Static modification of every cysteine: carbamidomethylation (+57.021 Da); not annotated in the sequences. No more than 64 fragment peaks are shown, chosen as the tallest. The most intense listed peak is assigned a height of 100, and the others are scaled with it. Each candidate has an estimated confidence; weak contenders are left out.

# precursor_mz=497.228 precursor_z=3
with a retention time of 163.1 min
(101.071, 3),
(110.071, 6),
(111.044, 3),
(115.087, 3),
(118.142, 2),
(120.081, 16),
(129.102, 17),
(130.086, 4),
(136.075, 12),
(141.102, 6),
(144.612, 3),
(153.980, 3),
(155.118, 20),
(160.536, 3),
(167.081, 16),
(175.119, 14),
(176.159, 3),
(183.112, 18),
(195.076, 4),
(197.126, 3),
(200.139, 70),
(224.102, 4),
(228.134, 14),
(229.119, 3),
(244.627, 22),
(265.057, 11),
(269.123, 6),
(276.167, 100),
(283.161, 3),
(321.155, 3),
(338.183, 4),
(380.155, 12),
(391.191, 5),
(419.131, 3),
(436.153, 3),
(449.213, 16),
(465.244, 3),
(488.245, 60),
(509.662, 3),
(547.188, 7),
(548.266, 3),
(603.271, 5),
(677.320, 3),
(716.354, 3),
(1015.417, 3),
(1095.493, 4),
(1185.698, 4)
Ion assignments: 101.071 = imm Q, 175.119 = y1, 200.139 = a2, 228.134 = b2, 229.119 = int LD, 244.627 = y4^2+, 265.057 = int PS[+79.9663], 276.167 = y2, 391.191 = y3, 419.131 = int PS[+79.9663]PG, 488.245 = y4, 547.188 = int PS[+79.9663]PGQ, 603.271 = y5, 716.354 = y6
Leading candidate: NIPS[+79.9663]PGQLDPDTR
Certainty: 99%
Alternative assignments: -
Molecular formula: C59H97N18O25P; Explained intensity: 60%; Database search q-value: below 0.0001; Protein's organism: Homo sapiens

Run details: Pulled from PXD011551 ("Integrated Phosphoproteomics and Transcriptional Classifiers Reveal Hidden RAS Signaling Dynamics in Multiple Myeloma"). The biological source of the sample is Homo sapiens. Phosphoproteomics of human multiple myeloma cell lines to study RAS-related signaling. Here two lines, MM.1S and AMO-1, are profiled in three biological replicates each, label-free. Recorded for this sample: health: multiple myeloma; strain: AMO-1; extract: phosphopeptide enrichment (Fe3+-IMAC). Proteolysis was carried out with trypsin. The peptide ions were fragmented by HCD; the mass spectrometer was Q Exactive Plus.